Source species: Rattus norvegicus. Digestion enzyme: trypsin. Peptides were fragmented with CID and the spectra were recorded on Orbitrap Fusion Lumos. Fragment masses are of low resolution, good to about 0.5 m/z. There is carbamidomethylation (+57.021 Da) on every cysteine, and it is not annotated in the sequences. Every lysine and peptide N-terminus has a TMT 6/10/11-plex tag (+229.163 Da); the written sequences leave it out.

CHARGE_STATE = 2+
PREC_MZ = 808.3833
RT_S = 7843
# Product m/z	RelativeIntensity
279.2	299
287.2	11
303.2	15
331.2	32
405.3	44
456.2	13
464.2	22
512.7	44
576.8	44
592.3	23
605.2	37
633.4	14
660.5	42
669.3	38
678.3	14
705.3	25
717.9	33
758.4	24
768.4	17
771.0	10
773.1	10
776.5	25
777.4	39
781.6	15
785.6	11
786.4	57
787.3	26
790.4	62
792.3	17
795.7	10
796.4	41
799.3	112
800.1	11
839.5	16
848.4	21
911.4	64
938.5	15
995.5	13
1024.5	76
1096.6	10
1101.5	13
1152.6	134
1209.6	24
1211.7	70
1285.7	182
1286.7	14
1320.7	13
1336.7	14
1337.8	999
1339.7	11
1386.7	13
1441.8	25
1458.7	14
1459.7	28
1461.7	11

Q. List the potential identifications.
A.
* M(ox)QQYDLQGQPY 99%

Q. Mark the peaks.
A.
- 1337.8: b(9)
- 279.2: y(2)
- 1152.6: b(7)
- 799.3: precursor-H2O++
- 1024.5: b(6)
- 911.4: b(5)
- 796.4: b(4)
- 705.3: y(6)
- 1209.6: b(8)
- 592.3: y(5)
- 464.2: y(4)
- 633.4: b(3)

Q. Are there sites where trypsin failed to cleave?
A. The peptide contains none.

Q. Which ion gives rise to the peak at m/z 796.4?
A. m/z: 796.4 | Ion: b(4) | Description: the first 4 residues (MQQY), charge 1+

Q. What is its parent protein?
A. BOS complex subunit NCLN (Ncln, Q5XIA1), residues 51 to 61.

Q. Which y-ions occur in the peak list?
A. y2, y4, y5 and y6.